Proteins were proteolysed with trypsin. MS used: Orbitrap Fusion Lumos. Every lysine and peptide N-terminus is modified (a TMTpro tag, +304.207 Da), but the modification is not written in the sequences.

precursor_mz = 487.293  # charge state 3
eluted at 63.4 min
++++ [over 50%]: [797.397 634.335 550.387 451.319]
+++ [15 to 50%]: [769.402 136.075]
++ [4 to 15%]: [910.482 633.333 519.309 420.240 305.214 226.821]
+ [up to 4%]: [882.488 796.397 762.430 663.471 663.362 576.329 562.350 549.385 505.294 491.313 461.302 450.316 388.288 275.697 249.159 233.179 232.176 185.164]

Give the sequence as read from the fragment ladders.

A precursor at m/z 487.293 with charge 3+ means a neutral mass of 1458.857 Da.

With water plus a proton (19.018) as the starting point, the y ladder from the C-terminus reads:
y1 451.319: +432.301 = K(+304.21)
y2 550.387: +99.068 = V
y3 663.471: +113.084 = L/I
Gap between the last y ion and the whole peptide (MH+): 796.39 = unidentified residues

Beginning at a proton (1.007), read the b ions from the N-terminus:
b1 420.240: +419.233 = D with the terminal +304.21
b2 519.309: +99.069 = V
b3 634.335: +115.026 = D
b4 797.397: +163.062 = Y
b5 910.482: +113.085 = L/I
Gap from the last b ion to MH+ - H2O: 531.37 = perhaps K(+304.21) + V (order unknown)

Calculated mass 1458.858 Da; matched peptide DVDYIVK. Caveat: nothing in these steps tells L from I.

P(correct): 98%
Identified fragments: 451.319 y1 +K; 550.387 y2 +V; 275.697 y2^2; 663.471 y3 +I; 420.240 b1 +D; 519.309 b2 +V; 634.335 b3 +D; 797.397 b4 +Y; 910.482 b5 +I; 491.313 a2; 769.402 a4; 882.488 a5; 136.075 imm Y; 305.214 cleaved tag